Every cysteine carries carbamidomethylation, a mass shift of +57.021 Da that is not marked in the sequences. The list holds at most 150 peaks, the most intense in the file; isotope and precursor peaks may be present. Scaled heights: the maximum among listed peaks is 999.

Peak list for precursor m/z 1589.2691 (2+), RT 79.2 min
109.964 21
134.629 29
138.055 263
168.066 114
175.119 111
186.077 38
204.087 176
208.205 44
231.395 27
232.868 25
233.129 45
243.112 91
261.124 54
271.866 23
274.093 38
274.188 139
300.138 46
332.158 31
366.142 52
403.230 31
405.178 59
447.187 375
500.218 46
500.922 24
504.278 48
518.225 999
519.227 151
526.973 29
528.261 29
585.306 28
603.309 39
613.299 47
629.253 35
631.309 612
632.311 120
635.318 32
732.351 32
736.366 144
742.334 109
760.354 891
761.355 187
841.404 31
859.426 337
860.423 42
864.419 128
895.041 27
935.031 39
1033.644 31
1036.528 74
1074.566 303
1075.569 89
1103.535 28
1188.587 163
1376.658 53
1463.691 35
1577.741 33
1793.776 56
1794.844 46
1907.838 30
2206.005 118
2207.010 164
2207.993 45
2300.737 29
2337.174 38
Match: (+42.01)-AFADALEVIPMALSENSGMNPIQTMTEVR
Confidence in the match: 0.90
Competing matches: none
PTMs: acetylation on the N-terminus | Elemental formula: C136H221N35O46S3 | Monoisotopic mass: 3176.5192 Da | Precursor error: +1.4 ppm | Explained intensity: 81% | Taxon: Homo sapiens | Order taken from the database: A1-F2, P10-E15, G18-M19, P21-I22
Assigned peaks:
518.225 → b5
760.354 → b7
631.309 → b6
447.187 → b4
859.426 → b8
1074.566 → y9
761.355 → b7 iso1
2207.010 → y20 iso1
1188.587 → y10
519.227 → b5 iso1
736.366 → y6
274.188 → y2
864.419 → y7
632.311 → b6 iso1
2206.005 → y20
175.119 → y1
742.334 → b7-H2O
243.112 → b2-H2O
1075.569 → y9 iso1
405.178 → internal FADA
261.124 → b2
1376.658 → y12
504.278 → y4
613.299 → b6-H2O
300.138 → internal PMA
500.218 → b5-H2O
233.129 → a2
860.423 → b8 iso1
603.309 → a6
1463.691 → y13
1577.741 → y14
732.351 → a7
635.318 → y5
332.158 → b3
841.404 → b8-H2O
403.230 → y3
1103.535 → y20 2+

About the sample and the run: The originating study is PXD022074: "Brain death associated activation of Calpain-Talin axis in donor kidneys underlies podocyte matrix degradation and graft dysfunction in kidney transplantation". The sample was obtained from Homo sapiens. Conditions of this sample: run type: fraction series; material: kidney cortex biopsy, pooled; fraction: gel slice 12. Proteolysis was carried out with trypsin. The peptides were measured on Q Exactive HF.